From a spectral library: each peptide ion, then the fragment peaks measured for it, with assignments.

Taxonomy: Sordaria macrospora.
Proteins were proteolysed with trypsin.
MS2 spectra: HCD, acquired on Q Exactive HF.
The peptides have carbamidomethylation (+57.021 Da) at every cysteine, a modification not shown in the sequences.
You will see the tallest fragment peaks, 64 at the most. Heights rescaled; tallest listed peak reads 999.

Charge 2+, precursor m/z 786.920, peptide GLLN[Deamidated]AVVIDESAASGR
120.08[142];122.61[35];129.10[106];136.08[139];141.07[61];143.12[198] a2;147.11[60];158.09[37] y1-17;
169.10[41];169.13[47];171.11[259] b2;175.12[69] y1;183.11[38];185.13[59];185.16[35];187.07[47] int(N[Deamidated]A);
197.13[65];199.14[39] int(VV);211.15[40];215.14[140];225.16[46];228.13[115];239.18[40];242.15[37];
243.11[53];243.13[49];254.15[35];279.14[50];284.20[117] b3;285.15[40];286.14[199] int(N[Deamidated]AV);296.19[38];
299.17[57];300.16[147] int(LN[Deamidated]A);305.10[115];314.17[175];319.17[37] y3;325.15[51];329.18[51];342.18[72];
343.16[42];357.18[54];385.21[65] int(N[Deamidated]AVV);390.21[34] y4;399.22[38] b4;410.24[61];427.26[125] int(VVID);442.27[42] a5;
453.27[41];456.24[42];470.27[55] b5;508.69[35];548.28[162] y6;677.32[364] y7;722.36[55];763.48[39] b8-18;
792.35[426] y8;905.43[700] y9;1004.50[999] y10;1103.57[680] y11;1174.60[71] y12;1288.63[45];1289.64[463] y13;1351.40[119]
Probability: 99%

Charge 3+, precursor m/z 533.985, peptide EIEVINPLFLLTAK
120.08[468] immonium F;129.07[102];129.10[200] y1-18;129.66[50];130.09[56] y1-17;147.11[322] y1;154.16[49];183.11[210];
183.15[404] int(PL-28);195.08[54];197.13[793];201.12[284] y2-17;211.14[107] int(PL);215.14[543] a2;218.15[250] y2;225.12[284] b2-18;
228.14[115] int(IN);229.12[211] int(EV);233.17[299] int(LF-28);243.13[214] b2;246.25[50];261.16[335] int(LF);303.76[52];305.08[80];
305.11[90];319.20[486] y3;327.20[57] int(VIN);354.17[454] b3-18;358.21[125] int(PLF);372.18[320] b3;374.24[75] int(LFL);425.24[102];
432.28[393] y4;453.23[285] b4-18;471.25[316] b4;545.37[287] y5;566.31[64] b5-18;570.74[60];584.33[71] b5;605.49[56];
692.44[999] y6;698.37[126] b6;805.52[105] y7;902.56[309] y8;1027.58[60];1597.86[66]
Probability: 99%